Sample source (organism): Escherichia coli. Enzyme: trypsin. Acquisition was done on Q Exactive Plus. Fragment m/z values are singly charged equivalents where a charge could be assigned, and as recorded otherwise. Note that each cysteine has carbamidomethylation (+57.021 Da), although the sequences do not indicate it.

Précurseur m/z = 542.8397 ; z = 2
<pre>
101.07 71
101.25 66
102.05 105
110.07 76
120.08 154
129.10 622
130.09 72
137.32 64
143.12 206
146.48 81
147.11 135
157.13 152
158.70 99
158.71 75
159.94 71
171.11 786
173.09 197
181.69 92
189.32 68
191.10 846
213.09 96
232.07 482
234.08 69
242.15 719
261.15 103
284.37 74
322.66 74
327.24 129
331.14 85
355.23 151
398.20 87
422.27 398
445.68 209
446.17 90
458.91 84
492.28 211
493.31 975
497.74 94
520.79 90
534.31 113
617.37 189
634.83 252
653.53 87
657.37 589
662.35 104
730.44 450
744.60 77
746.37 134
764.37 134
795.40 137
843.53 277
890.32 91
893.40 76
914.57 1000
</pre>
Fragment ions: y1 147.11 | y2 261.15 | y5 617.37 | y6 730.44 | y7 843.53 | y7^2 422.27 | y8 914.57 | y9^2 493.31 | b2 171.11 | b3 242.15 | b4 355.23 | y1-H2O 129.10 | y1-NH3 130.09 | a2 143.12 | a4 327.24 | E immonium 102.05
Rank 1: VAALIKEVNK
P(correct): 99%
Modifications: none; Precursor error: -0.3 ppm; Explained intensity: 53%; From protein: Small ribosomal subunit protein bS16 (rpsP, P0A7T5); Precursor neutral mass: 1083.665 Da